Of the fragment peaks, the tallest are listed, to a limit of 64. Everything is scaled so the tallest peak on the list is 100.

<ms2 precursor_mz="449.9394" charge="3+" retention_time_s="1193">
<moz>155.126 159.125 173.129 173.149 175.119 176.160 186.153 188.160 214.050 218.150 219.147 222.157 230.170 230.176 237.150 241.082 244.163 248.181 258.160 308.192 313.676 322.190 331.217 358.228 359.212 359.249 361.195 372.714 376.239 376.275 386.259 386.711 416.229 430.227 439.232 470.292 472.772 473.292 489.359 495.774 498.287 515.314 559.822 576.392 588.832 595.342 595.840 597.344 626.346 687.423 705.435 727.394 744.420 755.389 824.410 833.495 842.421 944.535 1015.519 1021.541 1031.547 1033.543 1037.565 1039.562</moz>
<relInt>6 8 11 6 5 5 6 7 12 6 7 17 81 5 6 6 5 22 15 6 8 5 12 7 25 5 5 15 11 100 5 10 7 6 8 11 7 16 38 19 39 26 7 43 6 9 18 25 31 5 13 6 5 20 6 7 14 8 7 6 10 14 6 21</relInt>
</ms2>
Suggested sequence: [TMT6plex]-ERQESLK[TMT6plex]
Probability: 0.90
Other contenders: [TMT6plex]-REQESLK[TMT6plex] (0.05)
Another sequence also explains some of the peaks.
Modifications: a TMT 6/10/11-plex tag on the N-terminus and a TMT 6/10/11-plex tag on K7; Elemental formula: C52[13C]8H104N14[15N]2O18; Monoisotopic mass: 1346.7924 Da; Bonds covered: 6 of 6; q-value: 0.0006; From protein: Nestin (Nes, Q6P5H2); Measured neutral mass: 1346.796 Da
Peaks accounted for under the best match: whole tag = 230.17, b2++ = 258.16, b3-NH3++ = 313.68, b3++ = 322.19, a1 = 331.22, b1 = 359.21, y1-NH3 = 359.25, y1 = 376.28, b4++ = 386.71, b5++ = 430.23, y2 = 489.36, b2-NH3 = 498.29, b2 = 515.31, y3 = 576.39, b3-NH3 = 626.35, y4-H2O = 687.42, y4 = 705.44, b4-NH3 = 755.39, y5 = 833.50, b5-NH3 = 842.42

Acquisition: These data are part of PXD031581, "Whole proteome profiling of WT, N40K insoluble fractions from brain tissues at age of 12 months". Source species: Mus musculus. Sample details: run type: fraction series; material: hippocampus; time: 12 months of age; extract: RIPA-insoluble fraction (8 M urea, 2% SDS); tmt mix: wild type and N40K transgenic; fraction: 32. The protein sample was treated with trypsin for digestion. Instrument = Q Exactive HF; fragmentation = HCD.